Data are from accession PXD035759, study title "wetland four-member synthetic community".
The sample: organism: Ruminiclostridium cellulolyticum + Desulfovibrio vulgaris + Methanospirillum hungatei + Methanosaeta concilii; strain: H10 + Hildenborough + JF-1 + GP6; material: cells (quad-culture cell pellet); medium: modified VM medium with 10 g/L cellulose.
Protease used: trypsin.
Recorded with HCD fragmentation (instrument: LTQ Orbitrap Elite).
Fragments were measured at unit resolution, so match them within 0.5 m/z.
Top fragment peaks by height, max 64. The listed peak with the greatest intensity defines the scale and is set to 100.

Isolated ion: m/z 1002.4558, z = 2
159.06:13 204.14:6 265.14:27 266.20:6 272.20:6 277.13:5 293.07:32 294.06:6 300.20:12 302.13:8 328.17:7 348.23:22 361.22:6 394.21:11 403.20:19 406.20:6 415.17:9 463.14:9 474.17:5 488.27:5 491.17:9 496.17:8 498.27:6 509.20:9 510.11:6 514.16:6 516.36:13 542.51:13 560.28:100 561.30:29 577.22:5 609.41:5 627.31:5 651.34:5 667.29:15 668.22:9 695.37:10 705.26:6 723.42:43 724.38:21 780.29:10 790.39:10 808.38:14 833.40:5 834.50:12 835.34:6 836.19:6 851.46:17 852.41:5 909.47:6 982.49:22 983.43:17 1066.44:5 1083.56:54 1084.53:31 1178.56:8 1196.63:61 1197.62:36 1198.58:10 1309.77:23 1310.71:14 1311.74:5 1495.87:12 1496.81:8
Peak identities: 204.14 [y2 +GK]; 348.23 [y4 +GS]; 463.14 [y5 +D]; 560.28 [y6 +P]; 723.42 [y7 +Y]; 851.46 [y8 +Q]; 982.49 [y9 +M]; 1083.56 [y10 +T]; 542.51 [y10^2+]; 1196.63 [y11 +L]; 1309.77 [y12 +L]; 1495.87 [y13 +W]; 293.07 [b2 +YE]; 394.21 [b3 +T]; 509.20 [b4 +D]; 695.37 [b5 +W]; 808.38 [b6 +L]; 833.40 [y8-18]; 834.50 [y8-17]; 1066.44 [y10-17]; 1178.56 [y11-18]; 491.17 [b4-18]; 790.39 [b6-18]; 265.14 [a2]; 667.29 [a5]; 159.06 [immonium W]; 561.30 [y6 isotope]; 724.38 [y7 isotope]; 835.34 [y8-17 isotope]; 852.41 [y8 isotope]; 983.43 [y9 isotope]; 1084.53 [y10 isotope]; 1197.62 [y11 isotope]; 1310.71 [y12 isotope]; 1496.81 [y13 isotope]
Suggested sequence: YETDWLLTMQYPDGSGK
Confidence: high, 99%
Other possibilities: none found
Theoretical neutral mass: 2002.8982 Da | Matched intensity: 78% | Cleavages seen: 13 of 16 | From protein: cellulase (Ccel_0755, B8I7X6) | Precursor neutral mass: 2002.897 Da | Stretches of unproven order: Y1-E2, G14-S15, G16-K17